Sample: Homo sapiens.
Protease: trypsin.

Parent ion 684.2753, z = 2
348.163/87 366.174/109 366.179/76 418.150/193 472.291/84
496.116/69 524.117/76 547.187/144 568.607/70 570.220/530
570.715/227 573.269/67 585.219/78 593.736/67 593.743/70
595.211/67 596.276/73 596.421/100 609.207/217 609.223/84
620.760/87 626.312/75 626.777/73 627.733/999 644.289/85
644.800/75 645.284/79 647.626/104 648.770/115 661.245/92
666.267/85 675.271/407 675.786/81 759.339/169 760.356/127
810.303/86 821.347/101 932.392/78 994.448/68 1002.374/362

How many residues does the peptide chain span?
9 residues long.

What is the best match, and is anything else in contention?
  IDHY[Phospho]VLEY[Phospho]R 0.99

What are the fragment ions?
418.150 = y2, 547.187 = y3, 759.339 = y5, 1002.374 = y6, 570.220 = y7^2, 627.733 = y8^2, 366.179 = b3, 609.207 = b4, 348.163 = b3-H2O, 932.392 = b7-H2O, 675.271 = prec-H2O^2

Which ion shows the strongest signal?
m/z 627.733 represents y8^2, namely the last 8 residues (DHYVLEYR), charge 2+.